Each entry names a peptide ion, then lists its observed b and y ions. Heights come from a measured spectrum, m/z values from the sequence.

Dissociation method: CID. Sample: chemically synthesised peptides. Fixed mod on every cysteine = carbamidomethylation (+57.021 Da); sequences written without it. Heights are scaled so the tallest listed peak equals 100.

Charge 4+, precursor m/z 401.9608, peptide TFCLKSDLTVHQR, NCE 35
m=452.907 i=100 y11+++
m=501.929 i=77 y12+++
m=377.222 i=9 y6++
m=478.251 i=7 y8++
m=249.123 i=5 b2
m=440.236 i=4 y3
m=220.622 i=3 y3++
m=303.178 i=2 y2
m=434.735 i=2 y7++
m=434.889 i=2 b11+++
m=270.156 i=1 y4++
m=598.841 i=1 y10++
m=542.299 i=1 y9++
m=361.868 i=1 y9+++
m=320.680 i=1 y5++
m=319.170 i=1 y8+++
m=426.700 i=1 b7++
m=325.670 i=1 b5++
m=539.305 i=1 y4
m=409.154 i=1 b3
m=175.119 i=1 y1
m=369.186 i=1 b6++
m=640.353 i=1 y5
m=522.238 i=1 b4
m=533.766 i=1 b9++
m=483.242 i=1 b8++
m=650.333 i=1 b5
m=752.390 i=1 y12++
m=965.476 i=1 b8
m=678.856 i=1 y11++
m=1066.524 i=1 b9
m=477.575 i=1 b12+++
m=955.496 i=1 y8
m=651.829 i=1 b11++
m=214.122 i=1 y5+++
m=852.392 i=1 b7
m=753.437 i=1 y6
m=180.440 i=1 y4+++
m=290.159 i=1 y7+++
m=737.365 i=1 b6

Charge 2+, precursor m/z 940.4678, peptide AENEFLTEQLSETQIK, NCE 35
m=1176.611 i=100 y10
m=705.378 i=85 y6
m=1175.558 i=47 b10
m=1075.563 i=44 y9
m=489.303 i=42 y4
m=1289.695 i=40 y11
m=818.462 i=38 y7
m=1391.633 i=27 b12
m=618.346 i=24 y5
m=1436.763 i=21 y12
m=704.325 i=20 b6
m=1733.823 i=18 b15
m=1262.590 i=17 b11
m=1062.474 i=16 b9
m=591.241 i=12 b5
m=805.373 i=11 b7
m=1620.739 i=10 b14
m=1492.680 i=9 b13
m=840.428 i=8 y14++
m=388.255 i=7 y3
m=946.520 i=6 y8
m=444.173 i=5 b4
m=783.406 i=3 y13++
m=1565.806 i=3 y13
m=315.130 i=2 b3
m=904.949 i=2 y15++
m=718.885 i=1 y12++
m=645.351 i=1 y11++
m=1679.849 i=1 y14
m=473.764 i=1 y8++
m=934.415 i=1 b8
m=588.809 i=1 y10++
m=260.197 i=1 y2
m=538.285 i=1 y9++

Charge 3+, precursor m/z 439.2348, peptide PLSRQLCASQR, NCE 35
m=553.280 i=100 y9++
m=609.822 i=41 y10++
m=461.247 i=7 y4
m=428.229 i=7 b7++
m=621.277 i=6 y5
m=390.210 i=5 y3
m=348.214 i=4 b6++
m=211.144 i=4 b2
m=509.764 i=2 y8++
m=291.672 i=2 b5++
m=175.119 i=2 y1
m=463.747 i=1 b8++
m=311.142 i=1 y5++
m=454.277 i=1 b4
m=431.714 i=1 y7++
m=695.420 i=1 b6
m=582.336 i=1 b5
m=303.178 i=1 y2
m=227.642 i=1 b4++
m=507.263 i=1 b9++
m=571.293 i=1 b10++
m=231.127 i=1 y4++
m=734.361 i=1 y6
m=195.608 i=1 y3++
m=298.176 i=1 b3
m=855.451 i=1 b7
m=862.420 i=1 y7
m=926.488 i=1 b8
m=1013.520 i=1 b9

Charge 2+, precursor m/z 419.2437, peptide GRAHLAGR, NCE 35
m=390.733 i=100 y7++
m=624.358 i=91 y6
m=175.119 i=73 y1
m=303.178 i=60 y3
m=303.677 i=60 b6++
m=663.369 i=51 b7
m=553.320 i=42 y5
m=214.130 i=34 b2
m=277.164 i=29 y5++
m=312.682 i=28 y6++
m=332.188 i=26 b7++
m=606.347 i=25 b6
m=535.310 i=22 b5
m=285.167 i=15 b3
m=268.159 i=14 b5++
m=232.140 i=10 y2
m=422.226 i=10 b4
m=211.617 i=2 b4++
m=416.262 i=2 y4
m=780.459 i=1 y7

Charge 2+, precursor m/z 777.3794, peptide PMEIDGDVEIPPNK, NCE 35
m=455.261 i=100 y4
m=1099.498 i=92 b10
m=1083.532 i=26 y10
m=758.303 i=25 b7
m=1325.658 i=23 y12
m=968.505 i=23 y9
m=586.254 i=20 b5
m=456.245 i=15 y8++
m=358.143 i=14 b3
m=358.208 i=14 y3
m=1196.550 i=13 b11
m=1196.616 i=13 y11
m=986.414 i=13 b9
m=471.227 i=13 b4
m=697.388 i=8 y6
m=568.345 i=7 y5
m=796.456 i=7 y7
m=728.853 i=6 y13++
m=1407.646 i=6 b13
m=663.333 i=6 y12++
m=857.371 i=5 b8
m=911.483 i=5 y8
m=261.156 i=4 y2
m=1293.603 i=4 b12
m=398.732 i=4 y7++
m=542.269 i=3 y10++
m=1456.699 i=3 y13
m=643.276 i=3 b6
m=229.101 i=1 b2

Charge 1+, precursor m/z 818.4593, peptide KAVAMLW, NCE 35
m=614.369 i=100 b6
m=501.285 i=25 b5
m=370.245 i=6 b4
m=619.327 i=3 y5
m=299.208 i=3 b3
m=690.364 i=2 y6
m=318.181 i=2 y2
m=520.259 i=1 y4
m=449.222 i=1 y3

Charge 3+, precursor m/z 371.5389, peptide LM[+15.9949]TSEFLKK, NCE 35
m=426.745 i=100 y7++
m=500.263 i=75 y8++
m=268.184 i=30 y4++
m=388.292 i=13 y3
m=535.360 i=11 y4
m=261.127 i=10 b2
m=578.249 i=10 b5
m=664.403 i=4 y5
m=362.174 i=4 b3
m=147.113 i=4 y1
m=275.208 i=4 y2
m=449.206 i=3 b4
m=483.752 i=2 b8++
m=751.435 i=2 y6
m=725.317 i=2 b6
m=194.650 i=2 y3++
m=332.705 i=1 y5++
m=376.221 i=1 y6++
m=838.401 i=1 b7
m=852.483 i=1 y7

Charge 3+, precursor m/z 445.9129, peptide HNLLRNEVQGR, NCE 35
m=599.836 i=100 y10++
m=542.815 i=25 y9++
m=486.273 i=9 y8++
m=252.109 i=7 b2
m=459.267 i=5 y4
m=360.199 i=4 y3
m=439.236 i=3 b7++
m=429.731 i=2 y7++
m=488.770 i=2 b8++
m=317.693 i=2 b5++
m=552.799 i=2 b9++
m=702.353 i=2 y6
m=365.193 i=1 b3
m=374.714 i=1 b6++
m=588.310 i=1 y5
m=581.310 i=1 b10++
m=478.277 i=1 b4
m=232.140 i=1 y2
m=175.119 i=1 y1
m=351.680 i=1 y6++
m=976.532 i=1 b8
m=183.100 i=1 b3++
m=239.642 i=1 b4++
m=748.421 i=1 b6
m=230.137 i=1 y4++
m=634.378 i=1 b5
m=877.464 i=1 b7
m=971.538 i=1 y8